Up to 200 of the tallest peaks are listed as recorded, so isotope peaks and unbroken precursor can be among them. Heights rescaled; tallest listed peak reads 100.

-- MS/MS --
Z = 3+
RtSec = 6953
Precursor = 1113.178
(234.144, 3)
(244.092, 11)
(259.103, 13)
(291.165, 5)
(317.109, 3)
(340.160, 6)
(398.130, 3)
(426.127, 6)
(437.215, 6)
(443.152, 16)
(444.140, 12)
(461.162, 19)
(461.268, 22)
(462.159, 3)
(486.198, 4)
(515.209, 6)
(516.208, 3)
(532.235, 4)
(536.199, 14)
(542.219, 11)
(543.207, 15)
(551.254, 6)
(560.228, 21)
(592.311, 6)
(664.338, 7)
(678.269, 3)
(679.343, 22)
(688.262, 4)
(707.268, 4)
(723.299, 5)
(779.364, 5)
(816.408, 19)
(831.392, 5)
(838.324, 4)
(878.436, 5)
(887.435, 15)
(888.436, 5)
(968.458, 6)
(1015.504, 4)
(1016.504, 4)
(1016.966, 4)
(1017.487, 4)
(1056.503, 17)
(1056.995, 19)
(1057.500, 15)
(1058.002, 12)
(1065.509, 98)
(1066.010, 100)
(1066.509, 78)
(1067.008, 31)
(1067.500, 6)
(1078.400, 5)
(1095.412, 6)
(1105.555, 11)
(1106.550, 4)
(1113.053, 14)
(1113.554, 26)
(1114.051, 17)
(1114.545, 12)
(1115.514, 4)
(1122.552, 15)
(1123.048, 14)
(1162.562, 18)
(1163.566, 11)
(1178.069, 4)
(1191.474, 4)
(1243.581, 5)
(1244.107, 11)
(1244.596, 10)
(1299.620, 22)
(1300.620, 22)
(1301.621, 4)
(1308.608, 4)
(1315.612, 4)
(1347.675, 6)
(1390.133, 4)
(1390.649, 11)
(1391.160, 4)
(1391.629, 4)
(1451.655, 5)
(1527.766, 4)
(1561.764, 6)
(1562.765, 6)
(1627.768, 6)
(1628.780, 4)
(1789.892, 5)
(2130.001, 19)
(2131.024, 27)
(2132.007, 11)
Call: SGNSDVYENEIPGGQYTNLHFQAHSMGLGSK
Certainty: 99%
Could also be: none close
Observed mass: 3336.512 Da
Residues the ladder does not order: S1-N3, S4-D5, N9-E10, P12-L19, G27-L28, S30-K31
Peak annotations:
m/z 234.144: y2
m/z 291.165: y3
m/z 461.268: y5
m/z 592.311: y6
m/z 679.343: y7
m/z 816.408: y8
m/z 887.435: y9
m/z 1015.504: y10
m/z 1162.562: y11
m/z 1299.620: y12
m/z 2130.001: y20
m/z 1065.509: y20²⁺
m/z 1243.581: y23²⁺
m/z 259.103: b3
m/z 461.162: b5
m/z 560.228: b6
m/z 723.299: b7
m/z 1095.412: b10
m/z 1056.503: y20-H2O²⁺
m/z 1178.069: y22-NH3²⁺
m/z 443.152: b5-H2O
m/z 444.140: b5-NH3
m/z 542.219: b6-H2O
m/z 543.207: b6-NH3
m/z 1078.400: b10-NH3
m/z 1191.474: b11-NH3
m/z 532.235: a6
m/z 244.092: internal EN
m/z 317.109: internal NSD
m/z 340.160: internal PGGQ
m/z 536.199: internal YENE
m/z 888.436: y9 13C
m/z 1016.504: y10 13C
m/z 1066.010: y20²⁺ 13C
m/z 1066.509: y20²⁺ 13C2
m/z 1067.008: y20²⁺ 13C3
m/z 1163.566: y11 13C
m/z 1300.620: y12 13C
m/z 1301.621: y12 13C2

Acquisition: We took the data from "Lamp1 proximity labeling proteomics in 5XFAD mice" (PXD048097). The biological source of the sample is Mus musculus. Proximity labeling proteomics was used to identify the proteome of plaque-associated axonal spheroids in Alzheimer's disease model mice. Brain sections from 5XFAD mice were labeled using Lamp1 as the bait and compared with a control labeling reaction. Enzyme used for proteolysis: trypsin. MS2 spectra: HCD, acquired on Q Exactive.